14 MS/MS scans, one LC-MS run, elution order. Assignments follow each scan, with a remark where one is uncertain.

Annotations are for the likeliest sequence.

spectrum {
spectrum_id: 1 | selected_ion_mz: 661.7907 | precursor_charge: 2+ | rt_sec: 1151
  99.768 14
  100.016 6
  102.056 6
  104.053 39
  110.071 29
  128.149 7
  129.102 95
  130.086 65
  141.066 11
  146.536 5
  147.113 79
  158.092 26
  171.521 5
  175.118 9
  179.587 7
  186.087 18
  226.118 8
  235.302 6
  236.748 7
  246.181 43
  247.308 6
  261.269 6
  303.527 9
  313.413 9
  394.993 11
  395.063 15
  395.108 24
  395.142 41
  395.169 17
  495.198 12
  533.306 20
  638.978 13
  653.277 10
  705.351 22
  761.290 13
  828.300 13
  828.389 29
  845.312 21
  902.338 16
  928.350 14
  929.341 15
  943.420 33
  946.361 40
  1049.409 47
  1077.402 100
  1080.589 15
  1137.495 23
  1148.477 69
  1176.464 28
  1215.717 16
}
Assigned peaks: {"147.113": "y1", "246.181": "y2", "828.389": "y7", "943.420": "y8", "1137.495": "y10", "186.087": "b2", "495.198": "b5", "845.312": "b8", "946.361": "b9", "1077.402": "b10", "1176.464": "b11", "129.102": "y1-H2O", "130.086": "y1-NH3", "928.350": "b9-H2O", "929.341": "b9-NH3", "158.092": "a2", "1049.409": "a10", "1148.477": "a11", "653.277": "precursor-NH3^2+", "104.053": "imm(M)", "110.071": "imm(H)"}
Call: NAGHDAQETMVK + a sodium ion in place of a proton (+21.982 Da) (site open) (90%)

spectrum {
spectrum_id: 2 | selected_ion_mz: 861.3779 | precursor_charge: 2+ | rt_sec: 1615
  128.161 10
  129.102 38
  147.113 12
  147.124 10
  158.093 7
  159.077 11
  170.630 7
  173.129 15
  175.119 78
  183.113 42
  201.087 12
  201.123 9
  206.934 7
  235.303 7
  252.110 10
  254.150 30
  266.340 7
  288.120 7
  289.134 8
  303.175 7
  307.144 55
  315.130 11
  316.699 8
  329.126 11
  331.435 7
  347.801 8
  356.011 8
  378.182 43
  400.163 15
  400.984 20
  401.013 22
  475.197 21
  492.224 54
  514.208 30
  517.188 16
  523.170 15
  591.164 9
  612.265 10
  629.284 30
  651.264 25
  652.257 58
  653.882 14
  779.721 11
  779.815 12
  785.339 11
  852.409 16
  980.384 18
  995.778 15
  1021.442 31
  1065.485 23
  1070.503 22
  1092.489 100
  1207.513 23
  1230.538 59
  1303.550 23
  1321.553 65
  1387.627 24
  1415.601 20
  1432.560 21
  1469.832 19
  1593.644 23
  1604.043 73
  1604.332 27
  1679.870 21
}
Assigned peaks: {"147.113": "y1", "307.144": "y2", "378.182": "y3", "492.224": "y4", "629.284": "y5", "1021.442": "y8", "1092.489": "y9", "1207.513": "y10", "1321.553": "y11", "201.123": "b2", "1230.538": "b11", "129.102": "y1-H2O", "289.134": "y2-H2O", "475.197": "y4-NH3", "1303.550": "y11-H2O", "183.113": "b2-H2O", "254.150": "b3-H2O", "612.265": "b6-H2O", "779.815": "b14-NH3^2+", "173.129": "a2", "159.077": "internal SA", "201.087": "internal AE", "252.110": "internal HN", "288.120": "internal SAE", "315.130": "internal AEN"}
Call: ISAENDAEQLHNAC(+57.02)K + a sodium ion in place of a proton (+21.982 Da) (site open) (90%)

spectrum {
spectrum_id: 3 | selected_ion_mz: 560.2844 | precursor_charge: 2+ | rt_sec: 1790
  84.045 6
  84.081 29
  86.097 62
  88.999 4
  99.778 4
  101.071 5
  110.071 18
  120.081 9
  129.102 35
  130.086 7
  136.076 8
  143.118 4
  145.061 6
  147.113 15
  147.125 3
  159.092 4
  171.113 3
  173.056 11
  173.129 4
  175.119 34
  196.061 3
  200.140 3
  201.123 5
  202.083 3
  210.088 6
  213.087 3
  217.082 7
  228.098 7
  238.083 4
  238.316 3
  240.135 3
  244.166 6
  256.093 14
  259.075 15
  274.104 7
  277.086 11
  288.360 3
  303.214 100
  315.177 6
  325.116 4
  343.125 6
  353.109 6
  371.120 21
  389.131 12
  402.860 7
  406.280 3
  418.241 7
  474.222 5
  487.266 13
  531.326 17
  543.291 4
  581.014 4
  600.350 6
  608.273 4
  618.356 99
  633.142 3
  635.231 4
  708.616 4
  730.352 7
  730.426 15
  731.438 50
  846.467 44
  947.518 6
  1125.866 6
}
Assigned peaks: {"175.119": "y1", "303.214": "y2", "418.241": "y3", "531.326": "y4", "618.356": "y5", "731.438": "y6", "846.467": "y7", "947.518": "y8", "173.056": "b2", "274.104": "b3", "389.131": "b4", "600.350": "y5-H2O", "256.093": "b3-H2O", "371.120": "b4-H2O", "145.061": "a2", "173.129": "internal LS-CO", "201.123": "internal LS", "217.082": "internal TD", "84.081": "imm(K-NH3)", "86.097": "imm(L/I)"}
Call: N(+0.98)GTDLSLDKR (98%)

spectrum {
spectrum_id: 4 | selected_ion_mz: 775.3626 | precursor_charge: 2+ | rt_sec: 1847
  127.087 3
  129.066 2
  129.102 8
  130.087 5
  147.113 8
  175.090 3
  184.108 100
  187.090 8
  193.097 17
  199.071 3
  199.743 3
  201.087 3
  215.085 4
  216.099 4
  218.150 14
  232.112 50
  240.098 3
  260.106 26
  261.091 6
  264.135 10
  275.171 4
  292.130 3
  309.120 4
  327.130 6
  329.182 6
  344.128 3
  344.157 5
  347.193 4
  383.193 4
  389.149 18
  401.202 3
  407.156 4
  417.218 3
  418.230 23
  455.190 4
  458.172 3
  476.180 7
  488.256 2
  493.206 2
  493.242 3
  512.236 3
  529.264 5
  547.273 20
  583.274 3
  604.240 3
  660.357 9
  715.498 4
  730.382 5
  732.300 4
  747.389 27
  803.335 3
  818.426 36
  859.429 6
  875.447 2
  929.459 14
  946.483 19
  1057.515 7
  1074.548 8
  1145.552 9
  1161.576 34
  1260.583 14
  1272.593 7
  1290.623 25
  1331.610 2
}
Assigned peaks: {"147.113": "y1", "218.150": "y2", "347.193": "y3", "418.230": "y4", "547.273": "y5", "660.357": "y6", "747.389": "y7", "818.426": "y8", "946.483": "y9", "1074.548": "y10", "1161.576": "y11", "1290.623": "y12", "129.066": "b1", "260.106": "b2", "389.149": "b3", "476.180": "b4", "604.240": "b5", "732.300": "b6", "803.335": "b7", "129.102": "y1-H2O", "130.087": "y1-NH3", "329.182": "y3-H2O", "401.202": "y4-NH3", "529.264": "y5-H2O", "929.459": "y9-NH3", "1057.515": "y10-NH3", "458.172": "b4-H2O", "232.112": "a2", "201.087": "internal EA", "216.099": "internal SQ", "261.091": "internal ME", "344.157": "internal SQQ"}
Call: (+57.02)-AMESQQASLEAEAK (85%)

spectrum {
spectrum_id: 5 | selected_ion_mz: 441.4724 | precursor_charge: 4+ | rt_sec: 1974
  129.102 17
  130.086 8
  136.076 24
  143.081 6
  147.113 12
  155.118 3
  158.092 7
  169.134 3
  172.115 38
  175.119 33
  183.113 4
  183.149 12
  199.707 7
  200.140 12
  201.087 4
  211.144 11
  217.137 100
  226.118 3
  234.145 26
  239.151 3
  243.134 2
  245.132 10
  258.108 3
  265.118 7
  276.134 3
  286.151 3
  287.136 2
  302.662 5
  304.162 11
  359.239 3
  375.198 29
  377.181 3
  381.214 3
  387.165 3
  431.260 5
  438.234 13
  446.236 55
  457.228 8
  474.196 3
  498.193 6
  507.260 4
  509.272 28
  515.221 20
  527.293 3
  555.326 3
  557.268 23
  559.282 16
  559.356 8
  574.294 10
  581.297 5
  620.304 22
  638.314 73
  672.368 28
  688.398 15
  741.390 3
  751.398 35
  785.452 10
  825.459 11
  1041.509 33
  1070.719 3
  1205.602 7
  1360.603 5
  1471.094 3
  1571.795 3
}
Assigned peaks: {"175.119": "y1", "304.162": "y2", "375.198": "y3", "446.236": "y4", "574.294": "y5", "515.221": "b4", "457.228": "b7^2+", "1041.509": "b8", "158.092": "y1-NH3", "286.151": "y2-H2O", "287.136": "y2-NH3", "557.268": "y5-NH3", "498.193": "b4-NH3", "387.165": "internal RDD", "527.293": "internal LREQ"}
Call: QRDDLREQFQAAER at M+1 (99%)

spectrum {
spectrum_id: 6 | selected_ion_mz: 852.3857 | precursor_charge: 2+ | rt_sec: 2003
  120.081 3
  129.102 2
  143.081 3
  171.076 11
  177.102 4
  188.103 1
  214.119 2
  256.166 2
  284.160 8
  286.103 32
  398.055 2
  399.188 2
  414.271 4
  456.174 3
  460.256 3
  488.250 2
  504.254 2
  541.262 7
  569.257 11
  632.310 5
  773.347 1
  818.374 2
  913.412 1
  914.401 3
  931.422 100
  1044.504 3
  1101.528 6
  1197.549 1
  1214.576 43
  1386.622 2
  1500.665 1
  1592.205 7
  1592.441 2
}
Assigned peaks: {"504.254": "y5", "632.310": "y6", "818.374": "y8", "931.422": "y9", "1044.504": "y10", "1101.528": "y11", "1214.576": "y12", "1386.622": "y14", "773.347": "b8", "913.412": "y9-H2O", "914.401": "y9-NH3", "1197.549": "y12-NH3", "177.102": "a2", "143.081": "internal P(+15.99)G-CO", "171.076": "internal P(+15.99)G", "284.160": "internal P(+15.99)GL", "286.103": "internal P(+15.99)GD", "399.188": "internal DP(+15.99)GL", "456.174": "internal P(+15.99)GDP(+15.99)G", "569.257": "internal P(+15.99)GDP(+15.99)GL", "120.081": "imm(F)"}
Call: GFP(+15.99)GDP(+15.99)GLP(+15.99)GEQGSQGR (70%)

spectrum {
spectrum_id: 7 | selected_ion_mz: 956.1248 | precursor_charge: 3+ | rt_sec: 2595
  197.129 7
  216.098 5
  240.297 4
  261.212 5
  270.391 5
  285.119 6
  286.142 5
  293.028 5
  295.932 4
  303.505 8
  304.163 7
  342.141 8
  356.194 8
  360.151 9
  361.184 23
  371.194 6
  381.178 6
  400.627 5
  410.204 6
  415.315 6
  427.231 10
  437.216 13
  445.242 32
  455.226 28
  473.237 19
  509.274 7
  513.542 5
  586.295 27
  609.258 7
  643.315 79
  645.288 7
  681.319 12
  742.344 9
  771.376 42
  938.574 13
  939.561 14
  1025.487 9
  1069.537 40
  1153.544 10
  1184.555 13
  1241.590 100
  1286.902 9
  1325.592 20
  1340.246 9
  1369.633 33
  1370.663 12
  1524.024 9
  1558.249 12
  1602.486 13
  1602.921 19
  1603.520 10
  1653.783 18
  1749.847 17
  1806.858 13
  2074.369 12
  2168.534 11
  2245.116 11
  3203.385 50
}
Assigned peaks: {"304.163": "y2", "361.184": "y3", "586.295": "y5", "771.376": "y7", "1069.537": "y10", "1184.555": "y11", "1241.590": "y12", "1369.633": "y13", "1749.847": "y17", "1806.858": "y18", "216.098": "b3", "360.151": "b5", "473.237": "b6", "643.315": "b8", "285.119": "b4-H2O", "342.141": "b5-H2O", "455.226": "b6-H2O", "445.242": "a6", "286.142": "internal GDI", "356.194": "internal GLQG", "371.194": "internal SGIP(+15.99)", "427.231": "internal IGQQ", "509.274": "internal PP(+15.99)GLQ"}
Call: AGSSGIP(+15.99)GTTGASGPP(+15.99)GLQGDIGQQGPQGER (35%)

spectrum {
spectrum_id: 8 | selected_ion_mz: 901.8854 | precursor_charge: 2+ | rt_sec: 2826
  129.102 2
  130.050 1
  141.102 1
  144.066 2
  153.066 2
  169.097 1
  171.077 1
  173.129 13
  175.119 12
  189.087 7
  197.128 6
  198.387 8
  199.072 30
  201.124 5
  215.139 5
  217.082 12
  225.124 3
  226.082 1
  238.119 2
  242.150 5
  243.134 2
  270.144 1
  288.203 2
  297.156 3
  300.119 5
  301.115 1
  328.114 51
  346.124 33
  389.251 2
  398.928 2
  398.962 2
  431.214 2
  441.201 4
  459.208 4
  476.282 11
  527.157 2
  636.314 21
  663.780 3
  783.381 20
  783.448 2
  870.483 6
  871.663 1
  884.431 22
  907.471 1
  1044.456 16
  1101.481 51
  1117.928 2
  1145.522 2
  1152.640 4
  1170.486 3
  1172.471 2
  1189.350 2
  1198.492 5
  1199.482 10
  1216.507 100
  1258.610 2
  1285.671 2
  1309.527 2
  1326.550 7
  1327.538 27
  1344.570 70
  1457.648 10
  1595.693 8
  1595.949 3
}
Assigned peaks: {"175.119": "y1", "288.203": "y2", "389.251": "y3", "476.282": "y4", "636.314": "y5", "783.381": "y6", "884.431": "y7", "1044.456": "y8", "1101.481": "y9", "1216.507": "y10", "1344.570": "y11", "1457.648": "y12", "217.082": "b2", "346.124": "b3", "459.208": "b4", "1198.492": "y10-H2O", "1199.482": "y10-NH3", "1326.550": "y11-H2O", "1327.538": "y11-NH3", "663.780": "y11-H2O^2+", "199.072": "b2-H2O", "328.114": "b3-H2O", "441.201": "b4-H2O", "189.087": "a2", "431.214": "a4", "197.128": "internal TI-H2O", "215.139": "internal TI", "225.124": "internal EI-H2O", "242.150": "internal IQ", "243.134": "internal EI", "301.115": "internal QN(+0.98)G"}
Call: DTEIQN(+0.98)GC(+57.02)TFC(+57.02)STIR (99%)

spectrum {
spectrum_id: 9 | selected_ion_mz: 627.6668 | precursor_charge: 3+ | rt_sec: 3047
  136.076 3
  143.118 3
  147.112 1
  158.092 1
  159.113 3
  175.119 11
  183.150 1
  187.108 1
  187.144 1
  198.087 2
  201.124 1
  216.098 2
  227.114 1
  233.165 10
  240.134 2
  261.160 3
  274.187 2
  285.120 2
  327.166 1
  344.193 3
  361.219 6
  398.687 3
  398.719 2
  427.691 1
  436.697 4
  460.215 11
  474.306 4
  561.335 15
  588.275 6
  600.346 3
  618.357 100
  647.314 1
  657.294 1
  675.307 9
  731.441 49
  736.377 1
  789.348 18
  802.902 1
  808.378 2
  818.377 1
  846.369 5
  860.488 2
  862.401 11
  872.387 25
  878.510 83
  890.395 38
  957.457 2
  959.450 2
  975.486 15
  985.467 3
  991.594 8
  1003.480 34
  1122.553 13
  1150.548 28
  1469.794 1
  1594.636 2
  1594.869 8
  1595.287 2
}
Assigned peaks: {"175.119": "y1", "274.187": "y2", "361.219": "y3", "474.306": "y4", "561.335": "y5", "618.357": "y6", "731.441": "y7", "878.510": "y8", "991.594": "y9", "460.215": "b4", "588.275": "b5", "675.307": "b6", "789.348": "b7", "890.395": "b8", "1003.480": "b9", "1150.548": "b10", "158.092": "y1-NH3", "344.193": "y3-NH3", "600.346": "y6-H2O", "227.114": "b2-NH3", "657.294": "b6-H2O", "872.387": "b8-H2O", "436.697": "b8-H2O^2+", "985.467": "b9-H2O", "647.314": "a6", "862.401": "a8", "975.486": "a9", "1122.553": "a10", "159.113": "internal SV-CO", "187.108": "internal SV", "198.087": "internal QS-H2O", "201.124": "internal SI", "216.098": "internal QS", "233.165": "internal LF-CO", "261.160": "internal LF"}
Call: SRTDQSNTLFIGSISVR (99%)

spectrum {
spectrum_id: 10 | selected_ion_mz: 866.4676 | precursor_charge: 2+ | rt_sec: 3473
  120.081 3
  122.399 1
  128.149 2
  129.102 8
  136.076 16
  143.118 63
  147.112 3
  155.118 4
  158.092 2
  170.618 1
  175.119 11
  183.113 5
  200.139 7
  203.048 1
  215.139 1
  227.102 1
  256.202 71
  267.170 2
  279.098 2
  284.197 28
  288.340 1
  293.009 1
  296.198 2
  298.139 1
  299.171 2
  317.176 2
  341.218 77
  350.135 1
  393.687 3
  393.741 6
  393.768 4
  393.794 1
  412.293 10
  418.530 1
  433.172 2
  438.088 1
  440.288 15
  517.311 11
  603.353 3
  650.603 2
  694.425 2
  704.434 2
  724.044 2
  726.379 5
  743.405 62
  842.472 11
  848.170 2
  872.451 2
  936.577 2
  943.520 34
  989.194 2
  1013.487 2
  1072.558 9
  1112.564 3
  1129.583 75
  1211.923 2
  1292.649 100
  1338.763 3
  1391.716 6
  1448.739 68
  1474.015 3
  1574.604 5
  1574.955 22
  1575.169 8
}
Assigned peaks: {"175.119": "y1", "517.311": "y5", "743.405": "y7", "842.472": "y8", "943.520": "y9", "1072.558": "y10", "1129.583": "y11", "1292.649": "y12", "1391.716": "y13", "1448.739": "y14", "284.197": "b2", "341.218": "b3", "440.288": "b4", "603.353": "b5", "158.092": "y1-NH3", "726.379": "y7-NH3", "1112.564": "y11-NH3", "872.451": "b8-H2O", "143.118": "a1", "256.202": "a2", "412.293": "a4", "215.139": "internal LT", "227.102": "internal PE", "298.139": "internal PEA", "350.135": "internal YGE", "136.076": "imm(Y)"}
Call: (+57.02)-LLGVYGETVPEAGLTR (65%)

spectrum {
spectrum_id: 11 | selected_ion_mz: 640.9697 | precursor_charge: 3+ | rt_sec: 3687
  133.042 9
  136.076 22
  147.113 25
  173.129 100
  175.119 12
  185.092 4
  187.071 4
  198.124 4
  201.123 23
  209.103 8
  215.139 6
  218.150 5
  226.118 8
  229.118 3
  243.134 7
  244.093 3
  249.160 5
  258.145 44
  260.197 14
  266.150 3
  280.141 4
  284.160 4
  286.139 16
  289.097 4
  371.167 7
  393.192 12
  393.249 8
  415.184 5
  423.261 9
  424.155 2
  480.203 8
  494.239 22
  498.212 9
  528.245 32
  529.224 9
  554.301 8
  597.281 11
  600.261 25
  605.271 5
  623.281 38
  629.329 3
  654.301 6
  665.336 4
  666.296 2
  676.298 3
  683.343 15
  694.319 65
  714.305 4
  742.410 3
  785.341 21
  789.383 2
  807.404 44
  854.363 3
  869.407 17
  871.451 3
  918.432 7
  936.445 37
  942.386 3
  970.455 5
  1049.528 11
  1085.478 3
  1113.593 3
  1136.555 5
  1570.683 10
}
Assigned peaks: {"175.119": "y1", "393.192": "y3", "494.239": "y4", "623.281": "y5", "694.319": "y6", "807.404": "y7", "936.445": "y8", "1049.528": "y9", "1136.555": "y10", "286.139": "b2", "415.184": "b3", "529.224": "b4", "600.261": "b5", "714.305": "b6", "785.341": "b7", "605.271": "y5-H2O", "918.432": "y8-H2O", "854.363": "b8-H2O", "258.145": "a2", "173.129": "internal SL-CO", "201.123": "internal SL", "215.139": "internal LE-CO", "243.134": "internal LE", "244.093": "internal EN", "371.167": "internal NANA"}
Call: (+57.02)-DLENANASLELAETSMR (70%)

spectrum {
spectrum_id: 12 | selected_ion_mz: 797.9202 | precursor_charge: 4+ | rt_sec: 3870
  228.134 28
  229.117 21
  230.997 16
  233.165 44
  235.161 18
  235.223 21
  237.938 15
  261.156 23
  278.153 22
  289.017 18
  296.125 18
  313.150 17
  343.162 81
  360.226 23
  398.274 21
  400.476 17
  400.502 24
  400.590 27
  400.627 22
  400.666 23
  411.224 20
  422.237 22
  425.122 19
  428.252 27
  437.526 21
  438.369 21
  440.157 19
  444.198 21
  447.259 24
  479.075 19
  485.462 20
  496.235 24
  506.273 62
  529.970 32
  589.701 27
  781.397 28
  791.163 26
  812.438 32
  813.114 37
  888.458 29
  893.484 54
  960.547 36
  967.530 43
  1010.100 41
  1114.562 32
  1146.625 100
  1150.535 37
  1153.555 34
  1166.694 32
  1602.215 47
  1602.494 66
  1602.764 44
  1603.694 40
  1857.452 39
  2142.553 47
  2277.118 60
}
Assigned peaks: {"261.156": "y2", "360.226": "y3", "447.259": "y4", "967.530": "y9", "229.117": "b2", "343.162": "b3", "893.484": "y8-NH3", "496.235": "b5-NH3", "812.438": "b8-H2O"}
Call: LDNIGLFGPPPLIFESGTTNHGVVQHSVNK at M+1 (60%)

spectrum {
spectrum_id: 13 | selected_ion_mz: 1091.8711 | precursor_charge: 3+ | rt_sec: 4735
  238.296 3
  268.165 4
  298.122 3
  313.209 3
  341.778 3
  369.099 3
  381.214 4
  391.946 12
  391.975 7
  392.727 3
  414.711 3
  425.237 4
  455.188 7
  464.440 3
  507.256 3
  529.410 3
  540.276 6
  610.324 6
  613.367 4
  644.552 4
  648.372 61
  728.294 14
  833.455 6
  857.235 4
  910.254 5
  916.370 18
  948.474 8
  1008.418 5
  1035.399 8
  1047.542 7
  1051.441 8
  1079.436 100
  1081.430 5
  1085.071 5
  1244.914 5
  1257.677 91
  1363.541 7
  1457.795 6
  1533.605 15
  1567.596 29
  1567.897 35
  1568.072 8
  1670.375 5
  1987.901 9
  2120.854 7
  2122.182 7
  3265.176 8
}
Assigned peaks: {"381.214": "y3", "648.372": "y6", "833.455": "y8", "948.474": "y9", "1047.542": "y10", "1257.677": "y12", "1457.795": "y14", "728.294": "b5", "916.370": "b7", "1079.436": "b8", "1533.605": "b13", "1051.441": "a8", "268.165": "internal PGL", "425.237": "internal PIVD", "455.188": "internal PGENG"}
Call: C(+57.02)RN(-17.03)WQSTYPGENGLAVSLPIVDNAPGLFSK (25%); C(+57.02)RNWQ(-17.03)STYPGENGLAVSLPIVDNAPGLFSK (10%)
The site of the modification is ambiguous.

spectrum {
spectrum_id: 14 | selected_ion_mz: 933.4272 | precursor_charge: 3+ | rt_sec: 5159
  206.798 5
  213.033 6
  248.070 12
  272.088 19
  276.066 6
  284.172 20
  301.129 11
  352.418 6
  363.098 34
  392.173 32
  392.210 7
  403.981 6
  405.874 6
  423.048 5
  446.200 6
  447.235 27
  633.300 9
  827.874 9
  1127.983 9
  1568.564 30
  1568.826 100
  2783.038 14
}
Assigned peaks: {"284.172": "y2", "447.235": "y3", "633.300": "y5", "248.070": "b2", "363.098": "b3"}
Call: SC(+57.02)DLNAYETFRDFFDAVIADYHK at M+1 (60%)

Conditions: The material is from Schistosoma mansoni. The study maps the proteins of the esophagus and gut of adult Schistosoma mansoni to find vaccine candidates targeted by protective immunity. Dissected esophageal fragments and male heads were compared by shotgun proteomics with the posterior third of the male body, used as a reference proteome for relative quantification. The sample: material: esophageal fragment; time: adult, 45 days after mouse infection. Peptides were produced with trypsin as the protease.